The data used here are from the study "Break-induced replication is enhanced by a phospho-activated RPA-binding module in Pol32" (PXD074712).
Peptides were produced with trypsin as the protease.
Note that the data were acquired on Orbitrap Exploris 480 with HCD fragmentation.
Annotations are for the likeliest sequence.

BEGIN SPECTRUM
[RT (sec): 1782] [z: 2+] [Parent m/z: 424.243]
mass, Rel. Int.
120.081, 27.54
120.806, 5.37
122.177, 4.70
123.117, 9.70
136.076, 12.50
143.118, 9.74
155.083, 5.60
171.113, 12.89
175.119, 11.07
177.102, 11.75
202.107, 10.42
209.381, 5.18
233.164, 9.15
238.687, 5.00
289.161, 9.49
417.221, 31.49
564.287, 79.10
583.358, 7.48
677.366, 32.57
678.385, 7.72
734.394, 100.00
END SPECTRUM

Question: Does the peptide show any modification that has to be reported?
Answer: None.

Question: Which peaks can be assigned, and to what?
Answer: [(175.119, "y1"), (289.161, "y2"), (417.221, "y3"), (564.287, "y4"), (677.366, "y5"), (734.394, "y6"), (171.113, "b2"), (143.118, "a2"), (120.081, "imm. F")]

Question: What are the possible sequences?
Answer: LGLFQNR (0.99)

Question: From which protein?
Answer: NADH-quinone oxidoreductase subunit H (nuoH, P0AFD5, Escherichia coli), residues 40 to 46.